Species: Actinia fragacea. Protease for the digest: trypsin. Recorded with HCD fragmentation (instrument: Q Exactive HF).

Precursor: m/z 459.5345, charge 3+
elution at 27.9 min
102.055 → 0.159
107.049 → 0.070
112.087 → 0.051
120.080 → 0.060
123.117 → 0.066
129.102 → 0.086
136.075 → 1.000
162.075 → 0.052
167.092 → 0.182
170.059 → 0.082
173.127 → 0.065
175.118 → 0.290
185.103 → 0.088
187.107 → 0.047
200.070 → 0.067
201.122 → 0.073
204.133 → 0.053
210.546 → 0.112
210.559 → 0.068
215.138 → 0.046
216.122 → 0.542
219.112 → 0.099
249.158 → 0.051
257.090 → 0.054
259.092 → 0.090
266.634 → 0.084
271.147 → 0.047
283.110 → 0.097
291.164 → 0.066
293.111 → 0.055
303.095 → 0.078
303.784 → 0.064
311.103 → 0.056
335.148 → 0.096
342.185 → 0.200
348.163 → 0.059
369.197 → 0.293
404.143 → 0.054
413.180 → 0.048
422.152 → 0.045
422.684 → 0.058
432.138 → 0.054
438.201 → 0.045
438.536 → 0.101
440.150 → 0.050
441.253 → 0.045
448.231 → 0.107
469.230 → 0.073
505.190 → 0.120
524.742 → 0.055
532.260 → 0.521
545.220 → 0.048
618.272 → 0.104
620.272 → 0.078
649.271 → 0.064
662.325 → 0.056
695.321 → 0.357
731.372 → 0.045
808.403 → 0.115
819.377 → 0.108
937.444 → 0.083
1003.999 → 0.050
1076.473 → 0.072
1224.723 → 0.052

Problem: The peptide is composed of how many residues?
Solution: A total of 9 residues.

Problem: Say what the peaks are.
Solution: imm. Y at 136.08 | y3 at 532.26 | y4 at 695.32 | y2 at 369.20 | y1 at 175.12 | imm. E at 102.06 | b4-CH4SO at 505.19 | y5 at 808.40 | b5-CH4SO at 618.27 | a2 at 283.11 | internal-EE at 259.09 | y2++ at 185.10 | y3++ at 266.63 | y6 at 937.44 | y6++ at 469.23 | y4++ at 348.16 | b2 at 311.10 | internal-YE at 293.11 | y7-H2O++ at 524.74 | internal-YEE-H2O at 404.14 | imm. R-NH3 at 112.09 | b3 at 440.15 | prec-CH4SO+++ at 438.20 | internal-YEE at 422.15

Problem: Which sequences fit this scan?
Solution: M(ox)YEELYYH(cam)R (prob. 0.90)

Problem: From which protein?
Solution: DELTA-actitoxin-Afr1a (B9W5G6), residues 132 to 140; the same sequence is also encoded elsewhere (other genes: 1).

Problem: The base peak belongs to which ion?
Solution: m/z 136.075 is due to imm. Y, that is, the immonium ion of tyrosine.